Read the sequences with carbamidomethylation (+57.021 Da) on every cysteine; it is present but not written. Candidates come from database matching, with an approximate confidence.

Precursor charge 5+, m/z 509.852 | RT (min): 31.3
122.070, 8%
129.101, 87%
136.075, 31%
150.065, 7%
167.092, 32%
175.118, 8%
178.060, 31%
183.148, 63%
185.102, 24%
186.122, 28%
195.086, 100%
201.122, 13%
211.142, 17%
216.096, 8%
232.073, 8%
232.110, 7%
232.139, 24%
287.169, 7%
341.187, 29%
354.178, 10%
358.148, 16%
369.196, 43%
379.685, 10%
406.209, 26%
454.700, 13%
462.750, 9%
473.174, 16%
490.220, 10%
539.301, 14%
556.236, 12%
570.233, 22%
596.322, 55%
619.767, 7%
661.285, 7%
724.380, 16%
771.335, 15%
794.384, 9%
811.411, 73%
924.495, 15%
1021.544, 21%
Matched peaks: 175.118: y1 | 232.139: y2 | 369.196: y3 | 185.102: y3++ | 539.301: y5 | 596.322: y6 | 724.380: y7 | 811.411: y8 | 406.209: y8++ | 924.495: y9 | 462.750: y9++ | 1021.544: y10 | 341.187: y10+++ | 195.086: b2 | 358.148: b3 | 473.174: b4 | 771.335: b7 | 454.700: b8++ | 490.220: b9++ | 570.233: b10++ | 619.767: b11++ | 354.178: y7-NH3++ | 794.384: y8-NH3 | 661.285: b12-H2O++ | 167.092: a2 | 183.148: PI-CO internal | 186.122: GK internal | 201.122: VT internal | 211.142: PI internal | 216.096: SQ internal | 232.073: AC internal | 287.169: TGK internal | 136.075: immonium Y
Peptide: GHYDINAHACVTGKPISQGGIHGR
Assignment confidence: 0.99
Other candidates: none
Calculated monoisotopic mass: 2544.2404 Da
Backbone bonds with an ion: 17 of 23
Neutral mass: 2544.224 Da

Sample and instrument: Taxon: Homo sapiens. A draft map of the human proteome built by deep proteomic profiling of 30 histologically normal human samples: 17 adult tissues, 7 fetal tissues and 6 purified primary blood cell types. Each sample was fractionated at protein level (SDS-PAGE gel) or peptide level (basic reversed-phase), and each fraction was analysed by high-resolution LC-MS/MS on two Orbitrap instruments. Recorded for this sample: clinical group: histologically normal; time: fetal; material: liver; extract: basic reversed-phase peptide fractionation; method: basic reversed-phase fractionation, LTQ Orbitrap Elite; fraction: 04. Dissociation method: HCD.